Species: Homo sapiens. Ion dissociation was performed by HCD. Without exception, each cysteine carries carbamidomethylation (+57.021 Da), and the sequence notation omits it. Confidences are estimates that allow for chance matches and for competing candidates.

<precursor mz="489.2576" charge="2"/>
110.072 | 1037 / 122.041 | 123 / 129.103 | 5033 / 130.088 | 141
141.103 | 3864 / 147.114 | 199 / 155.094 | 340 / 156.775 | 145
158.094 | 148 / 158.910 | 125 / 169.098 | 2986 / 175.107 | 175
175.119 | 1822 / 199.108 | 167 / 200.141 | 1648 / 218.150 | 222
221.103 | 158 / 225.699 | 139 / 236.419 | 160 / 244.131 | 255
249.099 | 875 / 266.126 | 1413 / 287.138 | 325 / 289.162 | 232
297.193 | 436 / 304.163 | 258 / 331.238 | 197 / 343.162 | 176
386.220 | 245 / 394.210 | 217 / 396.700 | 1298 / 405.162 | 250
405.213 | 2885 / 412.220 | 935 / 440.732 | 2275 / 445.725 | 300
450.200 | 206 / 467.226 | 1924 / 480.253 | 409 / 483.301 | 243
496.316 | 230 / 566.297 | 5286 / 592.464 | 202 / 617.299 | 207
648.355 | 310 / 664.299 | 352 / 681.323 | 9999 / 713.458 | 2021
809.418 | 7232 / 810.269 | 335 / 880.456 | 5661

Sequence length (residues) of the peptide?
The peptide is 8 residues long.

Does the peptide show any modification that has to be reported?
No, there is none to report.

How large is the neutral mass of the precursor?
Computed: 976.501 Da. Method: (m/z − 1.00728) × 2.

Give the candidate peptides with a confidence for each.
#1 PAKDVYER - secure, 99%

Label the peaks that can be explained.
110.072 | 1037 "?" / 122.041 | 123 "?" / 129.103 | 5033 "?" / 130.088 | 141 "?"
141.103 | 3864 "a2" / 147.114 | 199 "?" / 155.094 | 340 "?" / 156.775 | 145 "?"
158.094 | 148 "y1-17" / 158.910 | 125 "?" / 169.098 | 2986 "b2" / 175.107 | 175 "?"
175.119 | 1822 "y1" / 199.108 | 167 "?" / 200.141 | 1648 "internal AK" / 218.150 | 222 "?"
221.103 | 158 "?" / 225.699 | 139 "?" / 236.419 | 160 "?" / 244.131 | 255 "internal KD"
249.099 | 875 "?" / 266.126 | 1413 "?" / 287.138 | 325 "y2-17" / 289.162 | 232 "?"
297.193 | 436 "b3" / 304.163 | 258 "y2" / 331.238 | 197 "?" / 343.162 | 176 "?"
386.220 | 245 "?" / 394.210 | 217 "b4-18" / 396.700 | 1298 "y6-17(2+)" / 405.162 | 250 "?"
405.213 | 2885 "y6(2+)" / 412.220 | 935 "b4" / 440.732 | 2275 "y7(2+)" / 445.725 | 300 "?"
450.200 | 206 "y3-17" / 467.226 | 1924 "y3" / 480.253 | 409 "precursor-18(2+)" / 483.301 | 243 "?"
496.316 | 230 "?" / 566.297 | 5286 "y4" / 592.464 | 202 "?" / 617.299 | 207 "?"
648.355 | 310 "?" / 664.299 | 352 "y5-17" / 681.323 | 9999 "y5" / 713.458 | 2021 "?"
809.418 | 7232 "y6" / 810.269 | 335 "?" / 880.456 | 5661 "y7"

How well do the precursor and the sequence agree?
The mass error is +2.9 ppm, as the calculated m/z is 489.2562.

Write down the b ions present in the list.
b2, b3 and b4.

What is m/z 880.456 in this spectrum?
The ion at m/z 880.456 is y7, corresponding to the last 7 residues (AKDVYER), charge 1+.